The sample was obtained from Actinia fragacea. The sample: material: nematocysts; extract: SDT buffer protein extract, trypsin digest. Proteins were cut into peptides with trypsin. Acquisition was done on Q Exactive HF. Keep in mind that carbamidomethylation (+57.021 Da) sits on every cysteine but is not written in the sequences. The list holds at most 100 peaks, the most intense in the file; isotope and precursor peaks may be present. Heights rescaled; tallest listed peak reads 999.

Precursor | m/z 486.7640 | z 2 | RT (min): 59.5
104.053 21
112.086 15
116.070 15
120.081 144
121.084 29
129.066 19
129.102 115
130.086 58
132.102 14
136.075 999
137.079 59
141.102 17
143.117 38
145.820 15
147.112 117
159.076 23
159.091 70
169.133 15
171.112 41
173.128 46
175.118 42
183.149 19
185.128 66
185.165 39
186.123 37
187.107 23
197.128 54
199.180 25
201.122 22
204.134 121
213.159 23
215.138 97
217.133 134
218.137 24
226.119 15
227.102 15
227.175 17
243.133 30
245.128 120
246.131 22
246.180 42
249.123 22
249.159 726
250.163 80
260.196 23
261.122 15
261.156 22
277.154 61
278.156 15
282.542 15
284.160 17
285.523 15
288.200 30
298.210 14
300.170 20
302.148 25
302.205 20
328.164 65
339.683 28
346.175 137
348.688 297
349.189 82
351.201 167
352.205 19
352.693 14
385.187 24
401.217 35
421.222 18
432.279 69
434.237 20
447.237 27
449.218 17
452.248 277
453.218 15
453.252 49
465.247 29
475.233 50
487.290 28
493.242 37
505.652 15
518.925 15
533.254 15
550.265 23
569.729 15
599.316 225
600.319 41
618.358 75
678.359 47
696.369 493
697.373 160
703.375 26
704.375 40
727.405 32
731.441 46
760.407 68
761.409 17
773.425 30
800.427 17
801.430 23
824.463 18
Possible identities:
1. YLPFTFGK (firm, 99%)
PTMs: none
Elemental formula: C50H69N9O11
Share of listed intensity explained: 73%
Cleavages seen: 6 of 7
Source protein: Protein RER1 (LOC116302658, A0A6P8IM43)
Measured neutral mass: 971.513 Da
Order not fixed by the main ion series: Y1-L2
Peak identities: 120.081 -> immonium F, 121.084 -> immonium F isotope, 129.102 -> y1-H2O, 130.086 -> y1-NH3, 136.075 -> immonium Y, 137.079 -> immonium Y isotope, 147.112 -> y1, 186.123 -> y2-H2O, 187.107 -> y2-NH3, 204.134 -> y2, 217.133 -> PF-CO internal, 218.137 -> PF-CO internal isotope, 245.128 -> PF internal, 246.131 -> PF internal isotope, 249.123 -> FT internal, 249.159 -> a2, 250.163 -> a2 isotope, 277.154 -> b2, 278.156 -> b2 isotope, 328.164 -> PFT-H2O internal, 339.683 -> y6-H2O++, 346.175 -> PFT internal, 348.688 -> y6++, 349.189 -> y6++ isotope, 351.201 -> y3, 352.205 -> y3 isotope, 434.237 -> y4-H2O, 452.248 -> y4, 453.252 -> y4 isotope, 493.242 -> PFTF internal, 550.265 -> PFTFG internal, 599.316 -> y5, 600.319 -> y5 isotope, 678.359 -> y6-H2O, 696.369 -> y6, 697.373 -> y6 isotope